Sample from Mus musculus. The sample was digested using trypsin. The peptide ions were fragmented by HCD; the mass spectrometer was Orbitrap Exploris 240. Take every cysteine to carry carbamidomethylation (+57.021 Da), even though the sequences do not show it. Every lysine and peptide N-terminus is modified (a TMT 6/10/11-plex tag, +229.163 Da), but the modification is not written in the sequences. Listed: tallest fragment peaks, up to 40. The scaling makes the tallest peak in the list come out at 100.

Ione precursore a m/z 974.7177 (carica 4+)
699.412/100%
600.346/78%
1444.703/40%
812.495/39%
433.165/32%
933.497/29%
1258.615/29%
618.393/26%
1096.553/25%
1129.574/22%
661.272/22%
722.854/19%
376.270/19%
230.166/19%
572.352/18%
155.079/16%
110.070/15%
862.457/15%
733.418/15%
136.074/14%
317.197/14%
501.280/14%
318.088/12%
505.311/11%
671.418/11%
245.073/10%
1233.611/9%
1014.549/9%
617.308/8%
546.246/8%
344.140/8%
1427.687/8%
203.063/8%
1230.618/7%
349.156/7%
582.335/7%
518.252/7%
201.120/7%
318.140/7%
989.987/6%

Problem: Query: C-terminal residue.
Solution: It is lysine (K).

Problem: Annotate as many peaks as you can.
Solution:
699.412	b5
600.346	b4
1444.703	y10
812.495	b6
433.165	PGYD internal
933.497	y6
1258.615	b10
618.393	y3
1096.553	y7
1129.574	b9
661.272	PGYDLD internal
722.854	y10²⁺
376.270	y1
230.166	whole tag
572.352	a4
155.079	PG internal
110.070	Imm-H
862.457	y5
733.418	y4
136.074	Imm-Y
317.197	b1
501.280	b3
318.088	SDD internal
505.311	y2
671.418	a5
245.073	DE internal
1233.611	y8
1014.549	b8
617.308	y8²⁺
546.246	PGYDL internal
344.140	DLD internal
1427.687	y10-NH3
203.063	SD internal
1230.618	a10
349.156	PNH internal
582.335	b4-H2O
201.120	IS internal
318.140	PGY internal

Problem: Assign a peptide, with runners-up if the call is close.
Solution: {"SPSVVISDDEPGYDLDLFCIPNHYAEDLEK": "99%"}

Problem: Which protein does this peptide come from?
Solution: Hypoxanthine-guanine phosphoribosyltransferase (Hprt1, P00493), residues 5 to 34.

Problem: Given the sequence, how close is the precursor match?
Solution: Expected m/z 974.7302; deviation -12.8 ppm.

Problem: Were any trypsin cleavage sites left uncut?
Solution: None were missed.

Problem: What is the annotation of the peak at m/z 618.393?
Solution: The ion y3 accounts for m/z 618.393: the last 3 residues (LEK), charge 1+.